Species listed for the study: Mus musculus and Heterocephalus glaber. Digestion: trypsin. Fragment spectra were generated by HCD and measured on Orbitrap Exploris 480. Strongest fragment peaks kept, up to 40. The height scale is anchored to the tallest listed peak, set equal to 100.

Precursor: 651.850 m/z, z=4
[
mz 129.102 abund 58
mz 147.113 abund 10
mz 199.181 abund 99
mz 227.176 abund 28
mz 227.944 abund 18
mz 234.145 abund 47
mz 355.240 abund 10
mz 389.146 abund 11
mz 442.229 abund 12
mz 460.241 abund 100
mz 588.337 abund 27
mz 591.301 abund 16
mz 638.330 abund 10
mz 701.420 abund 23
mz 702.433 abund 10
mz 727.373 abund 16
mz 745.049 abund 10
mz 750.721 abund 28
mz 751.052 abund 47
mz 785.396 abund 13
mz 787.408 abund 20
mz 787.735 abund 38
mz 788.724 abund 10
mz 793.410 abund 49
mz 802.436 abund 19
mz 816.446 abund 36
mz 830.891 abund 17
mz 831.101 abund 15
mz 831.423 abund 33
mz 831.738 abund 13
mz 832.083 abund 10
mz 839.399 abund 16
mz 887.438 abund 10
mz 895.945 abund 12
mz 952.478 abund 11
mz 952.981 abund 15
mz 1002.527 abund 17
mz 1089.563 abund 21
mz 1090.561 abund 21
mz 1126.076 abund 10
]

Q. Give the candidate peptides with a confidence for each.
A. LLQAGFRELKETESWDIKPESK [secure]

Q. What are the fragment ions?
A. y1 (147.113), y2 (234.145), y4 (460.241), y5 (588.337), y6 (701.420), y7 (816.446), y8 (1002.527), y9 (1089.563), y19+++ (750.721), y20+++ (793.410), y21+++ (831.101), b2 (227.176), b16++ (952.478), y1-H2O (129.102), y4-H2O (442.229), a2 (199.181), internal SWD (389.146), y19+++ M+1 (751.052), b16++ M+1 (952.981), y9 M+1 (1090.561)

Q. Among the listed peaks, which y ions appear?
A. y1, y2, y4, y5, y6, y7, y8, y9, y19, y20 and y21.

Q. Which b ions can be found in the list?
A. b2 and b16.

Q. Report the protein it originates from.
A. Aspartyl aminopeptidase (Dnpep, A0AAX6QLM2, Heterocephalus glaber), residues 74 to 95.

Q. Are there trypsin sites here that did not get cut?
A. n = 2; after R7 and K10.